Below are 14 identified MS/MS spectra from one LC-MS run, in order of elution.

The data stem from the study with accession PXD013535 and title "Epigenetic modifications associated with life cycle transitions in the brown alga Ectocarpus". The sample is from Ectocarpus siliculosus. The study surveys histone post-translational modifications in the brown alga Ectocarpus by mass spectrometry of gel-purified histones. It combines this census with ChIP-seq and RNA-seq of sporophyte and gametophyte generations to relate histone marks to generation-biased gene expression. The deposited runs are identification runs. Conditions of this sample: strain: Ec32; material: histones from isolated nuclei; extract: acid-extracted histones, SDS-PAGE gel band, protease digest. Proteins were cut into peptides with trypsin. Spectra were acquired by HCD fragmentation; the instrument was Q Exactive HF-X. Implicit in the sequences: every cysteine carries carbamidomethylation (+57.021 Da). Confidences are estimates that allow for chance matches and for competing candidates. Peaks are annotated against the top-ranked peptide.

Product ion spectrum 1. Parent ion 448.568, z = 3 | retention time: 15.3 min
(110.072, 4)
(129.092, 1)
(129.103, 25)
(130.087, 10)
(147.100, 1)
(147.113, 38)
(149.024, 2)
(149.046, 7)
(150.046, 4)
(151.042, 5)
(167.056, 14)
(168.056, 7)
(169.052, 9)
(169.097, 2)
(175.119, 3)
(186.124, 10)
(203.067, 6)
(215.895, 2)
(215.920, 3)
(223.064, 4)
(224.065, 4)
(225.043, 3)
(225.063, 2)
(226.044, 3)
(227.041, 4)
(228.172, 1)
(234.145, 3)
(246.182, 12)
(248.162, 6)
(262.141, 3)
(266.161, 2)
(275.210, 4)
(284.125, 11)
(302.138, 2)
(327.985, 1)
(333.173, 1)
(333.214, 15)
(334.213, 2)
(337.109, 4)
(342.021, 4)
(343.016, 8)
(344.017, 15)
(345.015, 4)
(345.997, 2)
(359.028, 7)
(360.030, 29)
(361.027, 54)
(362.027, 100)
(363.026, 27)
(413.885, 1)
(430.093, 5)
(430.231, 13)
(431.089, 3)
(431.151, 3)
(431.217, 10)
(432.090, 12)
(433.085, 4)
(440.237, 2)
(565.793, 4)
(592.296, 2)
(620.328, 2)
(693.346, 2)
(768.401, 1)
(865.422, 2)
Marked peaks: 110.072 is H immonium, 129.103 is y1-H2O, 130.087 is y1-NH3, 147.113 is y1, 186.124 is a2, 275.210 is y2, 333.173 is b3-H2O, 565.793 is y10^2, 592.296 is y5, 693.346 is y6, 865.422 is y8
Sequence: NVHKTATSDDKK - fairly confident, 90%
Chemical formula: C55H94N18O21
Backbone bonds with an ion: 6 of 11

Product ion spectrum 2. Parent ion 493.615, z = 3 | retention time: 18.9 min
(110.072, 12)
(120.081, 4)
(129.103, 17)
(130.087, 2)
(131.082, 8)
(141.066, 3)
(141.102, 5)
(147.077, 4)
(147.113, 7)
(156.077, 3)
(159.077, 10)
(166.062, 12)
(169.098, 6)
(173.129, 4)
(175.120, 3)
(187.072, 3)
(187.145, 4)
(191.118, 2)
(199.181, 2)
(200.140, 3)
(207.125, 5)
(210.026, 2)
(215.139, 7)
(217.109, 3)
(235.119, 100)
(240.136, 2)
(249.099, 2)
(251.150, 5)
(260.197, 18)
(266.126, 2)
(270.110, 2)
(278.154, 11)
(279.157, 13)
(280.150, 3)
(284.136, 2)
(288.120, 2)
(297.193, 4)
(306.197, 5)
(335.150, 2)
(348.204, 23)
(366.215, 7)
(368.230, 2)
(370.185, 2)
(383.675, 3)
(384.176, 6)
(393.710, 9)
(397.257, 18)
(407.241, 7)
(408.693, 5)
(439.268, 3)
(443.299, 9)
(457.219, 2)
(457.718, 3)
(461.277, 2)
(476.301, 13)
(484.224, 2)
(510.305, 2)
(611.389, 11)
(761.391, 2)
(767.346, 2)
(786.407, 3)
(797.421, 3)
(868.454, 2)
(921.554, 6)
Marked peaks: 129.103 is y1-H2O, 130.087 is y1-NH3, 147.113 is y1, 159.077 is a2, 187.072 is b2, 270.110 is b3-H2O, 288.120 is b3, 306.197 is y6^2, 443.299 is y4, 461.277 is y10^2, 611.389 is y6, 797.421 is b9, 868.454 is b10, 921.554 is y10
Sequence: ADTAAKPAAAPAPAKK - fairly confident, 90%
Chemical formula: C65H111N19O20
Backbone bonds with an ion: 7 of 15

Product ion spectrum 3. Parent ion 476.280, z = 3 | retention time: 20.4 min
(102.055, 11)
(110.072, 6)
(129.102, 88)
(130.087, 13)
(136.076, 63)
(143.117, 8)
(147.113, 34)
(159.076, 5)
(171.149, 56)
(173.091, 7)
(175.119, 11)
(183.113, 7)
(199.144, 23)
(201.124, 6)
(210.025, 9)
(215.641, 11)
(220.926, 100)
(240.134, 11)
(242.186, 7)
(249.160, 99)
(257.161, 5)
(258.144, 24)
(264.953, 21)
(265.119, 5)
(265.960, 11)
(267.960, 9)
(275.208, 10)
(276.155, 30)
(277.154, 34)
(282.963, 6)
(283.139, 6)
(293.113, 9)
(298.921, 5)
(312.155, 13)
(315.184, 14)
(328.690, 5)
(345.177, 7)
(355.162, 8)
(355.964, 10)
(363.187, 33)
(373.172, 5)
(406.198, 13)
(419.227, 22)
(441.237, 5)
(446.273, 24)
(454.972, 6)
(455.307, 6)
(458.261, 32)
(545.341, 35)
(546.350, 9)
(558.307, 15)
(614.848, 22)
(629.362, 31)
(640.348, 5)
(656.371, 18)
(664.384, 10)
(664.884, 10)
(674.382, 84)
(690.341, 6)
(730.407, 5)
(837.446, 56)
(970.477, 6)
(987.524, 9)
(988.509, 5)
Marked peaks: 102.055 is E immonium, 129.102 is y1-H2O, 130.087 is y1-NH3, 147.113 is y1, 171.149 is a2, 199.144 is b2, 258.144 is y4-NH3^2, 275.208 is y2, 315.184 is y5^2, 355.162 is int(PEQ), 558.307 is y9^2, 614.848 is y10^2, 629.362 is y5, 664.384 is y11^2, 664.884 is y11^2+i, 730.407 is y6, 970.477 is y8-NH3
Sequence: VVIKQETPEQKK - confident, 99%
Chemical formula: C63H111N17O20
Backbone bonds with an ion: 7 of 11

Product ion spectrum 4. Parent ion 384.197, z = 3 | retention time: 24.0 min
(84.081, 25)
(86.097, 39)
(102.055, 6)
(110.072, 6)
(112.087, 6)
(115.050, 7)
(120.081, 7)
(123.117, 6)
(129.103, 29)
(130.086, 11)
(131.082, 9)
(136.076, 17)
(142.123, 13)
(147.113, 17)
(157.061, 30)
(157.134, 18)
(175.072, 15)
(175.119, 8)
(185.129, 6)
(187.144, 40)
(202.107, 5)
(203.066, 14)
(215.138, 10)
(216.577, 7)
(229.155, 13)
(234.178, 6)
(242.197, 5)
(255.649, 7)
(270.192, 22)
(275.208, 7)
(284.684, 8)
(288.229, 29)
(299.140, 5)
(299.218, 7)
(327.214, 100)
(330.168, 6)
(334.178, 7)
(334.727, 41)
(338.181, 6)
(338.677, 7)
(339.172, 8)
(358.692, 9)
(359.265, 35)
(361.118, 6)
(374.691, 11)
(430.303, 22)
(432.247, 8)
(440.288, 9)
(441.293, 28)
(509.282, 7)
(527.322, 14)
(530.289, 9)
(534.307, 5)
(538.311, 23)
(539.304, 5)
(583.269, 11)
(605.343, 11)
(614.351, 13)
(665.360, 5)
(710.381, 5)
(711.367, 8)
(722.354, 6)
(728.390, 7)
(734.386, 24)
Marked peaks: 84.081 is K-NH3 immonium, 86.097 is L/I immonium, 102.055 is E immonium, 129.103 is y1-H2O, 130.086 is y1-NH3, 147.113 is y1, 175.072 is a2, 203.066 is b2, 275.208 is y2, 358.692 is y6-H2O^2, 534.307 is y4, 605.343 is y5, 734.386 is y6
Sequence: SDTIEACVKK - confident, 99%
Chemical formula: C47H83N13O18S
Backbone bonds with an ion: 6 of 9

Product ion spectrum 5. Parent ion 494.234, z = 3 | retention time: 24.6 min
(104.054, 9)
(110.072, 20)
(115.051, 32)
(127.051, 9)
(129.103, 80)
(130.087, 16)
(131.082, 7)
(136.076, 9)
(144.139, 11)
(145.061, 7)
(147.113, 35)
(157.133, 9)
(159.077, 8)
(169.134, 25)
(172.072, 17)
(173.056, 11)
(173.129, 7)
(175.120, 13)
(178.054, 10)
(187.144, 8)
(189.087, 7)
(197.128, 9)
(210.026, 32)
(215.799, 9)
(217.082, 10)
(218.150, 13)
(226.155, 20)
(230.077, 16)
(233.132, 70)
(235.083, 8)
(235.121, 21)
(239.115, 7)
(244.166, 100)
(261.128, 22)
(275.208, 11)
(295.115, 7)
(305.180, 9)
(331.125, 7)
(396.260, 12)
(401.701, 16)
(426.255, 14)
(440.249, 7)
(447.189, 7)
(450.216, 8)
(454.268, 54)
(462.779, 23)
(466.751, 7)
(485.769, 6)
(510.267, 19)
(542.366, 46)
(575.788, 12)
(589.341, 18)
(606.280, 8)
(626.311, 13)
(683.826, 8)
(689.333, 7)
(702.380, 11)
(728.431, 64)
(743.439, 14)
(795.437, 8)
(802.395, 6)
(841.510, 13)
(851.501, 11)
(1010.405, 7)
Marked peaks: 104.054 is M immonium, 110.072 is H immonium, 115.051 is b2, 129.103 is y1-H2O, 130.087 is y1-NH3, 147.113 is y1, 226.155 is y2-H2O, 230.077 is b3, 244.166 is y2, 331.125 is b4, 466.751 is y8^2, 510.267 is y9^2, 575.788 is y10^2, 626.311 is y11^2, 683.826 is y12^2, 795.437 is y7
Sequence: GGDTMSHTEAHIPK - confident, 99%
Chemical formula: C61H97N19O22S
Backbone bonds with an ion: 8 of 13

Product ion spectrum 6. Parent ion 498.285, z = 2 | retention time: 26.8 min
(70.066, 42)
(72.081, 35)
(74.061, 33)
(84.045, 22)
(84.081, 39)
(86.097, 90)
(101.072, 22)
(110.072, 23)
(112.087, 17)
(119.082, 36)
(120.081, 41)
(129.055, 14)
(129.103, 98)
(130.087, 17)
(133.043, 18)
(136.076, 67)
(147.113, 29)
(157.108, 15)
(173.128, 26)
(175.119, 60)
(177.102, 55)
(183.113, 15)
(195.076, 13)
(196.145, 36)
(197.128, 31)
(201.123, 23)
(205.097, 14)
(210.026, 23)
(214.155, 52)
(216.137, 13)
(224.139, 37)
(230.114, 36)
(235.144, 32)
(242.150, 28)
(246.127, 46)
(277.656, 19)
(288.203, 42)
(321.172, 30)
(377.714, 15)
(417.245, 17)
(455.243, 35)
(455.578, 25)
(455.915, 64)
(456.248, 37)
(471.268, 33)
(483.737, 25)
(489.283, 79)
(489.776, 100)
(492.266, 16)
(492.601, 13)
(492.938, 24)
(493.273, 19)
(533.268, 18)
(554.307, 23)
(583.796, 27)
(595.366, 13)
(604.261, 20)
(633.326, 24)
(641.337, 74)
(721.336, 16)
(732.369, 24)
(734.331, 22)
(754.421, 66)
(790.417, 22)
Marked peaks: 84.045 is E-H2O immonium, 86.097 is L/I immonium, 101.072 is a1, 110.072 is H immonium, 112.087 is R-NH3 immonium, 157.108 is y1-H2O, 175.119 is y1, 214.155 is a2, 224.139 is b2-H2O, 242.150 is b2, 277.656 is y4^2, 288.203 is y2, 321.172 is y5^2, 377.714 is y6^2, 417.245 is y3, 489.283 is prec-H2O^2, 489.776 is prec-NH3^2, 554.307 is y4, 641.337 is y5, 754.421 is y6
Sequence: QLISHEIR - confident, 99%
Chemical formula: C43H74N14O13
Backbone bonds with an ion: 6 of 7

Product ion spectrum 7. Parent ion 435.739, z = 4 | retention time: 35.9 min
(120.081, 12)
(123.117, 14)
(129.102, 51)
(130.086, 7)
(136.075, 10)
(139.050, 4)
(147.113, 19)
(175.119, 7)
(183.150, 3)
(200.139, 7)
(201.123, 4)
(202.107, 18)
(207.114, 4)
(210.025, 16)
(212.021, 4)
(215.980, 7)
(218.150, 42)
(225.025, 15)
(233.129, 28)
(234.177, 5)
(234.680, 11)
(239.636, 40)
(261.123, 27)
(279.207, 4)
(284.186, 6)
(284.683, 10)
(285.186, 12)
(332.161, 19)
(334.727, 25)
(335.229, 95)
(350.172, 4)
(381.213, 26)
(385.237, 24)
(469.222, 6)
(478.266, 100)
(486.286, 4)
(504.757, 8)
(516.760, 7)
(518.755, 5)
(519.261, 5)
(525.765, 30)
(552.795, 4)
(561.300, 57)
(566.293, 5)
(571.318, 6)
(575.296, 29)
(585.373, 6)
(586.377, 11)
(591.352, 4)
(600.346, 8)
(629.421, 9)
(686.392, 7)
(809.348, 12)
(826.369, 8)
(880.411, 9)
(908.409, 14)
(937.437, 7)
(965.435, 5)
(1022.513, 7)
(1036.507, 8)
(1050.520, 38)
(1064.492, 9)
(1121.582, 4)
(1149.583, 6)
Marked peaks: 129.102 is y1-H2O, 130.086 is y1-NH3, 136.075 is Y immonium, 147.113 is y1, 200.139 is y2-H2O, 201.123 is y2-NH3, 218.150 is y2, 239.636 is y4^2, 332.161 is int(PYA), 381.213 is y3, 478.266 is y4, 516.760 is b9-H2O^2, 525.765 is b9^2, 566.293 is b10-H2O^2, 575.296 is b10^2, 591.352 is y5, 1050.520 is b9, 1149.583 is b10
Sequence: IKSERYESGVIPYAK - fairly confident, 90%
Chemical formula: C79H126N20O24
Backbone bonds with an ion: 6 of 14

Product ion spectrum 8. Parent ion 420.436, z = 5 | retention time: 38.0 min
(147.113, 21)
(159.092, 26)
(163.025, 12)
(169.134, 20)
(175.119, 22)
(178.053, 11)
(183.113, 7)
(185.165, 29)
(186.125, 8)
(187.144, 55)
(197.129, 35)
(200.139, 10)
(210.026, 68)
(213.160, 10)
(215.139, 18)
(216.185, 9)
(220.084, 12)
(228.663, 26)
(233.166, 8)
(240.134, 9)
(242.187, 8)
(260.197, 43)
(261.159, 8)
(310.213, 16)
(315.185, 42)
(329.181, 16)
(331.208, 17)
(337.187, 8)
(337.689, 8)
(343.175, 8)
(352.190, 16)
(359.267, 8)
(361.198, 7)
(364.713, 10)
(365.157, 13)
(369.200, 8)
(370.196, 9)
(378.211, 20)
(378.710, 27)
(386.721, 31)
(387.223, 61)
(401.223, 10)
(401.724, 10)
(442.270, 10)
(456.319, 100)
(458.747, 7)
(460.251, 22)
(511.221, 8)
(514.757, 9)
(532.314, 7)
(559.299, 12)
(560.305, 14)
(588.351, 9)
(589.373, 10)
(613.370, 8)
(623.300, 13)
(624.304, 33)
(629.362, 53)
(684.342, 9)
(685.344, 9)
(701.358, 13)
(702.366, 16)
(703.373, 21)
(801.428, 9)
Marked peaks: 175.119 is y1, 183.113 is b2-NH3, 200.139 is b2, 329.181 is b3, 331.208 is y3, 352.190 is y6^2, 401.724 is y7^2, 442.270 is b4, 458.747 is y8^2, 460.251 is y4, 514.757 is y9-NH3^2, 588.351 is y5, 703.373 is y6
Sequence: AKEILEKAGLENVDKEGVR - fairly confident, 90%
Chemical formula: C90H156N26O31
Backbone bonds with an ion: 10 of 18

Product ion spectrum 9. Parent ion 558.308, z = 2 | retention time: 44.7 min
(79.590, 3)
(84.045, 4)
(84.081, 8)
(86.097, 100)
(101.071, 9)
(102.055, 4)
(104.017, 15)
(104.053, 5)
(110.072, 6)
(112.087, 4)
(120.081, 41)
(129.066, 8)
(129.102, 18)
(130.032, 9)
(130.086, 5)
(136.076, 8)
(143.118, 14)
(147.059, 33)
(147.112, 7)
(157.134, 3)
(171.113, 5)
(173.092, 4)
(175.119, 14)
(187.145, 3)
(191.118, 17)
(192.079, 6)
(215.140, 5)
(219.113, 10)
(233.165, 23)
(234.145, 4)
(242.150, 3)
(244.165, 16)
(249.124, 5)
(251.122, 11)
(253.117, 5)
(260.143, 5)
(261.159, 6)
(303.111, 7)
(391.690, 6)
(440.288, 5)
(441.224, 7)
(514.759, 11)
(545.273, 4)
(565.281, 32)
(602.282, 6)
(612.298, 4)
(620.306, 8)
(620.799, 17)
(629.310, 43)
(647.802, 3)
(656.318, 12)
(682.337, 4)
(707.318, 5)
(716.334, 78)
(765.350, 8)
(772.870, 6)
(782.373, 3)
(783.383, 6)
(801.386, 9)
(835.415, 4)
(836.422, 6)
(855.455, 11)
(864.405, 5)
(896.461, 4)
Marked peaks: 84.045 is E-H2O immonium, 84.081 is K-NH3 immonium, 86.097 is L/I immonium, 101.071 is Q immonium, 102.055 is E immonium, 120.081 is F immonium, 129.102 is y1-H2O, 130.086 is y1-NH3, 147.112 is y1, 233.165 is a2, 244.165 is y2, 261.159 is b2, 440.288 is y4, 855.455 is y8
Sequence: LFSQEAPVPK - fairly confident, 90%
Chemical formula: C52H82N12O15
Backbone bonds with an ion: 4 of 9

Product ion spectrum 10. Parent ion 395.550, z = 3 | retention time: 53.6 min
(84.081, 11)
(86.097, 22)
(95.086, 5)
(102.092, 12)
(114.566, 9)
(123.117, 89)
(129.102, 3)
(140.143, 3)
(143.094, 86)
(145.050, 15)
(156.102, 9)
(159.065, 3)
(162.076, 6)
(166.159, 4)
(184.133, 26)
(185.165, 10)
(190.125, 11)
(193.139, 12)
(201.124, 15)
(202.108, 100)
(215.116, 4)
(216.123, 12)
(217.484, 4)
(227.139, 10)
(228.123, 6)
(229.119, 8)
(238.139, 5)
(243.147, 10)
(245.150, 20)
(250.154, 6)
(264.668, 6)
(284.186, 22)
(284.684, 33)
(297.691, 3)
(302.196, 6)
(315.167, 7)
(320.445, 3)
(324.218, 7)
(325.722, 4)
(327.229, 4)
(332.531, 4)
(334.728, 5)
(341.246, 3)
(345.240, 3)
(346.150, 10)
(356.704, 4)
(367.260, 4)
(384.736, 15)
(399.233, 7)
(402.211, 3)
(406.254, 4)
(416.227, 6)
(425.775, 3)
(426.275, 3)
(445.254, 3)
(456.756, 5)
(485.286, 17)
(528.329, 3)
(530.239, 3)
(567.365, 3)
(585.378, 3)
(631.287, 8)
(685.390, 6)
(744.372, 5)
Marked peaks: 84.081 is K-NH3 immonium, 86.097 is L/I immonium, 129.102 is y1-H2O, 185.165 is a2, 530.239 is y4, 631.287 is y5, 744.372 is y6
Sequence: VLDLITHMDK - fairly confident, 90%
Chemical formula: C52H89N13O16S
Backbone bonds with an ion: 3 of 9

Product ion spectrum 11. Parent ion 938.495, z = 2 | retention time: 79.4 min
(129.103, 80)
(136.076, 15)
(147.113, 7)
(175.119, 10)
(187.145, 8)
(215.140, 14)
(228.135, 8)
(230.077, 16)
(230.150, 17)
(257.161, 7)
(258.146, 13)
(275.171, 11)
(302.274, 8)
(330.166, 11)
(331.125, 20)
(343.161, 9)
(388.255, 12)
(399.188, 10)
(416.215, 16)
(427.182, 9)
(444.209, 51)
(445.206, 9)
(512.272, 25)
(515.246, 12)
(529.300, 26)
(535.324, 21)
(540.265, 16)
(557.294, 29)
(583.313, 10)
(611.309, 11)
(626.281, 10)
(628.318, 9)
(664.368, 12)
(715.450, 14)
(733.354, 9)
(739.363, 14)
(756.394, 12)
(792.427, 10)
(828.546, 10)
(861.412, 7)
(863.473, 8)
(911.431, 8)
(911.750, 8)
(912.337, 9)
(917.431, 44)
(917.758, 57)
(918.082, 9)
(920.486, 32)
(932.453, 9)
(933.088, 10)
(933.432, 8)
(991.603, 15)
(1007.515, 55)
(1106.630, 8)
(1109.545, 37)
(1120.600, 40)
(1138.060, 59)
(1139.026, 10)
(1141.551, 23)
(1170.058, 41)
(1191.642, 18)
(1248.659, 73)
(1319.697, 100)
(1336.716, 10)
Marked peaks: 129.103 is y1-H2O, 147.113 is y1, 187.145 is a2, 215.140 is b2, 228.135 is int(NI), 230.077 is int(DN), 257.161 is y2-H2O, 258.146 is y2-NH3, 275.171 is y2, 330.166 is b3, 331.125 is int(TDN), 343.161 is int(DNI), 388.255 is y3, 416.215 is a4, 427.182 is b4-NH3, 444.209 is b4, 529.300 is a5, 535.324 is y4, 540.265 is b5-NH3, 557.294 is b5, 611.309 is b6-NH3, 664.368 is y5, 739.363 is b8-NH3, 756.394 is b8, 792.427 is y6, 920.486 is y8, 1007.515 is y9, 1120.600 is y10, 1191.642 is y11, 1248.659 is y12, 1319.697 is y13
Sequence: LTDNIAGALSGAQEFIQK - confident, 99%
Chemical formula: C82H134N22O28
Backbone bonds with an ion: 15 of 17

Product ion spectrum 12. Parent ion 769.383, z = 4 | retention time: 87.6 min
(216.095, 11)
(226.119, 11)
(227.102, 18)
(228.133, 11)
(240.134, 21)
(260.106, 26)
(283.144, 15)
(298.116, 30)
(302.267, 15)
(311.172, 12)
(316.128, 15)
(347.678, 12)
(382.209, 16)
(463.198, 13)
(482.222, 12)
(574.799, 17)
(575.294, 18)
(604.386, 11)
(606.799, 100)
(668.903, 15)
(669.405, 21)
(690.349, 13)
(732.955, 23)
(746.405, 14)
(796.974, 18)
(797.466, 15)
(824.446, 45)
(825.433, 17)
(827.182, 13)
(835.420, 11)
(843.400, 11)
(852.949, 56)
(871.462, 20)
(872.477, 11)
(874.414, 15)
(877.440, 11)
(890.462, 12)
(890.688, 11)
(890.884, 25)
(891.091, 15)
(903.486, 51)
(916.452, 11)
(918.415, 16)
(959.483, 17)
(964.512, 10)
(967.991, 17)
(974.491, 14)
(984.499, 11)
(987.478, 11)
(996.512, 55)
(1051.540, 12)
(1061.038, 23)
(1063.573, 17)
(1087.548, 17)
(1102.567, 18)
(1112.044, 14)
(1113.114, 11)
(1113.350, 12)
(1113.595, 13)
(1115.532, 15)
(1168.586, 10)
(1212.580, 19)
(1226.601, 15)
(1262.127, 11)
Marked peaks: 240.134 is int(PAA), 311.172 is int(PAAA), 382.209 is int(PAAAA), 482.222 is b5, 575.294 is int(PGYTR), 746.405 is y6, 824.446 is y14^2, 852.949 is y15^2, 903.486 is y16^2, 959.483 is y17-NH3^2, 967.991 is y17^2, 996.512 is y18^2, 1061.038 is y19^2, 1102.567 is y20-H2O^2
Sequence: (ac)-AEPAAAAAGTTEGETGPGYTRVDIPFVIDR - fairly confident, 90%
Chemical formula: C134H208N36O47
Backbone bonds with an ion: 8 of 29

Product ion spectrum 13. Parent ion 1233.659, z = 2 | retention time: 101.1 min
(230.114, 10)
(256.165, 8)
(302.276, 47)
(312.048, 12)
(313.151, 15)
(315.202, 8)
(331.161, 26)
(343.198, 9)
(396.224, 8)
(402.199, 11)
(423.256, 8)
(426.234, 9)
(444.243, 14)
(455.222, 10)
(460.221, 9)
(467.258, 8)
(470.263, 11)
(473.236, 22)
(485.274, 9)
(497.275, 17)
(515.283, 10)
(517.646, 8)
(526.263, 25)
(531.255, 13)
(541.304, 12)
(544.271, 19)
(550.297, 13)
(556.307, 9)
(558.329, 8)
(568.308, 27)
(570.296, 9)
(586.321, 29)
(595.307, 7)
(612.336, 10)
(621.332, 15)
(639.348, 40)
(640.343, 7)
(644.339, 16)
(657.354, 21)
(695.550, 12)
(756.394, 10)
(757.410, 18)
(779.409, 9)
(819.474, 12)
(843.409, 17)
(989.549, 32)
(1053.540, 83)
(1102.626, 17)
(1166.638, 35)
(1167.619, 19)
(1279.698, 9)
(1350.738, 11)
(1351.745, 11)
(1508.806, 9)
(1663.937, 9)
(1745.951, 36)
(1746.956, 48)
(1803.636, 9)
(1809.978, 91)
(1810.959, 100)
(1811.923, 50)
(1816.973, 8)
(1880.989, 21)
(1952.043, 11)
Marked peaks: 230.114 is int(TGA), 256.165 is int(AIA), 313.151 is b4-H2O, 331.161 is b4, 343.198 is int(TGAI), 423.256 is y3, 426.234 is b5-H2O, 444.243 is b5, 460.221 is int(PFGSA), 497.275 is b6-H2O, 515.283 is b6, 531.255 is int(PFGSAA), 568.308 is b7-H2O, 570.296 is y4, 586.321 is b7, 639.348 is b8-H2O, 657.354 is b8, 779.409 is y6-CH4SO, 843.409 is y6, 989.549 is y8-CH4SO, 1053.540 is y8, 1102.626 is y9-CH4SO, 1166.638 is y9, 1279.698 is y10, 1350.738 is y11, 1351.745 is y11+i, 1508.806 is y13, 1745.951 is y16-CH4SO, 1746.956 is y16-CH4SO+i, 1809.978 is y16, 1880.989 is y17, 1952.043 is y18
Sequence: TTGAIAAAPFGSAAILPISWM(ox)YIK - confident, 99%
Chemical formula: C116H180N26O31S
Backbone bonds with an ion: 13 of 23

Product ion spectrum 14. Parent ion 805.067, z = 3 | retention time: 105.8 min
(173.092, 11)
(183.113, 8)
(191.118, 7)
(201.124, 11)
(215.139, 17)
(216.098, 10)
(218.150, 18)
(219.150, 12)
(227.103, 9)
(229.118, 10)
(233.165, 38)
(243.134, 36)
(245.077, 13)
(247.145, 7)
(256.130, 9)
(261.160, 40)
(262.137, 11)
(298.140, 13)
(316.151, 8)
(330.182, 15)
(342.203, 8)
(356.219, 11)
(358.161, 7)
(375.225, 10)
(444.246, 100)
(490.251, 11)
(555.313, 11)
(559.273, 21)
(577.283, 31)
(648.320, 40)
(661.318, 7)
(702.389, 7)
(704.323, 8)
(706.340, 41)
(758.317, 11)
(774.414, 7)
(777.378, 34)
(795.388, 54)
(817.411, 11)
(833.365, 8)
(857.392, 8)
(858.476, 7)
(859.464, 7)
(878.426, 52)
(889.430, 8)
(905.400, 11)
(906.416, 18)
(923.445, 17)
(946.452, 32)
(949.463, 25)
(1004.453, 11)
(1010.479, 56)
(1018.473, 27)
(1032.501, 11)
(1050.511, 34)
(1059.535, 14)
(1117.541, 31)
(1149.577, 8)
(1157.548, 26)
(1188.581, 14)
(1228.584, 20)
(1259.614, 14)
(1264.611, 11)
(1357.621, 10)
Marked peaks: 173.092 is int(TA), 201.124 is y2-NH3, 218.150 is y2, 219.150 is int(VF-CO), 227.103 is int(PE), 229.118 is int(ID), 233.165 is a2, 245.077 is int(DE), 247.145 is int(VF), 261.160 is b2, 298.140 is int(PEA), 358.161 is int(DEI), 444.246 is y4, 559.273 is y5, 661.318 is b6, 706.340 is y6, 777.378 is y7, 878.426 is y8, 889.430 is b8, 949.463 is y9, 1018.473 is b9, 1032.501 is y10-H2O, 1050.511 is y10, 1117.541 is b10, 1149.577 is y11, 1264.611 is b11
Sequence: FLVGDEIDEVFVTATAFDPEAK - confident, 99%
Chemical formula: C111H165N23O37
Backbone bonds with an ion: 14 of 21
Probable second peptide in the scan: LELAQFDELEAFSQFASDLDK (3+, m/z 806.06): 243.134 is b2, 356.219 is b3, 375.225 is y3, 490.251 is y4, 555.313 is b5, 577.283 is y5, 648.320 is y6, 795.388 is y7, 817.411 is b7, 923.445 is y8, 946.452 is b8, 1010.479 is y9, 1059.535 is b9, 1157.548 is y10, 1188.581 is b10, 1228.584 is y11, 1259.614 is b11, 1357.621 is y12